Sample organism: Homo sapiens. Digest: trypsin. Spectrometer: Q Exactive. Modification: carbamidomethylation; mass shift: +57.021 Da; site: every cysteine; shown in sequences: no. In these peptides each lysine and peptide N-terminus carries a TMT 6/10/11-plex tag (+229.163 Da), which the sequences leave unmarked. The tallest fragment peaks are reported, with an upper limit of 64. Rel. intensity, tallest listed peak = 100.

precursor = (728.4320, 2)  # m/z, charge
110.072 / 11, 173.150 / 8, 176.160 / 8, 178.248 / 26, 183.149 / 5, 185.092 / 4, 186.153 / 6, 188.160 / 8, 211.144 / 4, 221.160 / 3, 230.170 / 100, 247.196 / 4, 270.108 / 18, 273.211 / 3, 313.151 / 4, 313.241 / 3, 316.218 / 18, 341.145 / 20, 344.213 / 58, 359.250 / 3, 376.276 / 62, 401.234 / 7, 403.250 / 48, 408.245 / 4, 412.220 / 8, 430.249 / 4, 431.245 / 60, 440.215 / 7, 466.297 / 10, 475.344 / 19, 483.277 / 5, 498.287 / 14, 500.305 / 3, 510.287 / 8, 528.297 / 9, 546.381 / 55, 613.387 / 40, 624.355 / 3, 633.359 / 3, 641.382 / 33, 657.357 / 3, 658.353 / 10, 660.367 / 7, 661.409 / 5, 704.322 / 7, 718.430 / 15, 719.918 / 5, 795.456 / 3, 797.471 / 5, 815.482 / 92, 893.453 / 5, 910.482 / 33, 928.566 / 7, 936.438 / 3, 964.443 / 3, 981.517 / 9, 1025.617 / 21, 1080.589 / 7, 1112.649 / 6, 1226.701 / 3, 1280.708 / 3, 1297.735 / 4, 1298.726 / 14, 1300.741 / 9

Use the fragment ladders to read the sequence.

The neutral mass is 1454.849 Da for the 2+ precursor at m/z 728.4320.

y series, read from the C-terminus, starting from water plus a proton (19.018):
y1 376.276: +357.258 = K(+229.16)
y2 475.344: +99.068 = V
y3 546.381: +71.037 = A
y4 661.409: +115.028 = D
y5 718.430: +57.021 = G
y6 815.482: +97.052 = P
y7 928.566: +113.084 = L/I
y8 1025.617: +97.051 = P
y9 1112.649: +87.032 = S
Difference between MH+ and the last y ion: 343.21 = N with the terminal +229.16

The b ladder begins at 1.007 (a proton) and is read from the N-terminus:
b1 344.213: +343.206 = N with the terminal +229.16
b2 431.245: +87.032 = S
b3 528.297: +97.052 = P
b4 641.382: +113.085 = L/I
b6 795.456: +154.074 = a mass that would fit G + P
b7 910.482: +115.026 = D
b8 981.517: +71.035 = A
b9 1080.589: +99.072 = V
Step from the last b ion to MH+ less water: 357.26 = K(+229.16)

So the match is NSPLPGDAVK, and its mass works out to 1454.850 Da. The mass differences alone cannot distinguish L from I.

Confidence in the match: 99%
Peak identities:
mz,ion
230.170,intact tag
815.482,y6
376.276,y1
431.245,b2
344.213,b1
546.381,y3
403.250,a2
613.387,a4
641.382,b4
910.482,b7
1025.617,y8
341.145,PGDA internal
475.344,y2
270.108,PGD internal
316.218,a1
718.430,y5
528.297,b3
981.517,b8
510.287,b3-18
440.215,PGDAV internal
1080.589,b9
928.566,y7
1112.649,y9
797.471,y6-18
183.149,PL-28 internal
719.918,parent-17^2+
893.453,b7-17
661.409,y4
211.144,PL internal
185.092,SP internal
408.245,y6^2+
500.305,a3
624.355,b4-17
359.250,y1-17
795.456,b6